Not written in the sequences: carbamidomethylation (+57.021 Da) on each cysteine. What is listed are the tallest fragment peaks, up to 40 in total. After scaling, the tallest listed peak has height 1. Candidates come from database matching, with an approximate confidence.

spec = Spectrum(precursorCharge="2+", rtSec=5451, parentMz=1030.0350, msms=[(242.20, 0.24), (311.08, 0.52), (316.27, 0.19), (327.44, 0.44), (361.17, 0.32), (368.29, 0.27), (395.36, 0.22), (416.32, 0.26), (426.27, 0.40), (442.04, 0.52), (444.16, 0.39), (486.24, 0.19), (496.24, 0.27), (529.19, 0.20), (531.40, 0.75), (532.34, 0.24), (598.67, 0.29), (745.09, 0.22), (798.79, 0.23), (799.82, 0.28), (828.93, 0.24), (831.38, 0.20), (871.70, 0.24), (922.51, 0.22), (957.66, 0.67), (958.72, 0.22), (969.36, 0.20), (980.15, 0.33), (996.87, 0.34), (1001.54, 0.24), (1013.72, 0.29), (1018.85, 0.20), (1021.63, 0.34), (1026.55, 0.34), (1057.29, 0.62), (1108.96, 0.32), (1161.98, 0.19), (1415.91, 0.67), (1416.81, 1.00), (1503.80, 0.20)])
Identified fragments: {"y3+": 361.17, "y5+": 531.40, "y10+": 957.66, "y14+": 1415.91, "b3+": 316.27, "b5+": 444.16, "b5-H2O+": 426.27, "a5+": 416.32, "y11++ or a6+": 529.19, "y5+ isotope": 532.34, "y10+ isotope": 958.72}
Proposed sequence: AMLGALSPFDVGQAAVVAGER, high, 90%
PTMs: none
Calculated mass: 2058.0568 Da
Explained intensity: 32%
Bonds covered: 6 of 20
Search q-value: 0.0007
Measured neutral mass: 2058.055 Da
Residues whose order the peaks leave open: A1-L3, G4-A5, L6-S7, P8-V11, G12-V16, V17-A18, G19-R21

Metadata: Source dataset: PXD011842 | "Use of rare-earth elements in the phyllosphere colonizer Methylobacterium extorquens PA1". The sample derives from Methylorubrum extorquens PA1. Conditions of this sample: strain: PA1; material: bacterial cells. The peptides come from proteins digested with trypsin. MS2 spectra: HCD, acquired on Orbitrap Fusion. The fragment scans are low resolution (about ±0.5 m/z).